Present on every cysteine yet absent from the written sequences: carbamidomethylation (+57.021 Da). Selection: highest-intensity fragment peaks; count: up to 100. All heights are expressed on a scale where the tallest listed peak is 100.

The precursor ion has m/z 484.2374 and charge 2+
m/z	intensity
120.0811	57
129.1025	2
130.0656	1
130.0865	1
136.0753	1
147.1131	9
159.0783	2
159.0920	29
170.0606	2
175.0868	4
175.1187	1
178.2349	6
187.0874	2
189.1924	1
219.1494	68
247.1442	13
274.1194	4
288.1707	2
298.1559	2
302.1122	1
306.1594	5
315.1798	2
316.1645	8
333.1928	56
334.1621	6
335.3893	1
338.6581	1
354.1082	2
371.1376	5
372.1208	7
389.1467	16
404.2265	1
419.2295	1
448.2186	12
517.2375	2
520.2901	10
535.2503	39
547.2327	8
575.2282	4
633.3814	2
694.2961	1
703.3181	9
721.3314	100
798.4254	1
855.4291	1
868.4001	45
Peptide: VFWSDWK
Chance of being right: 0.99
Could also be: none
Molecular formula: C49H62N10O11; Theoretical neutral mass: 966.4600 Da; Mass error: +0.3 ppm; Matched intensity: 87%; Bond coverage: 6 of 6; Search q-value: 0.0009; Protein's organism: Trichoplusia ni; Stretches of unproven order: none
Identified fragments: 721.3314 -> y5, 219.1494 -> a2, 120.0811 -> immonium F, 333.1928 -> y2, 868.4001 -> y6, 535.2503 -> y4, 159.0920 -> immonium W, 389.1467 -> WSD internal, 247.1442 -> b2, 448.2186 -> y3, 703.3181 -> y5-18, 147.1131 -> y1, 316.1645 -> y2-17, 371.1376 -> WSD-18 internal, 274.1194 -> WS internal, 575.2282 -> WSDW internal, 129.1025 -> y1-18, 315.1798 -> y2-18, 517.2375 -> y4-18, 130.0865 -> y1-17, 302.1122 -> DW internal

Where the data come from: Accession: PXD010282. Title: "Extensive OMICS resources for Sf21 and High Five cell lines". Organisms in this study: Spodoptera frugiperda and Trichoplusia ni. The sample: strain: High Five; material: cells; extract: tryptic peptides, high pH reversed-phase prefractionated; method: MaxQuant Andromeda peak list, HCD FTMS. Peptides were generated by digestion with trypsin. Where isotope peaks gave a fragment's charge, it was converted to its singly charged m/z.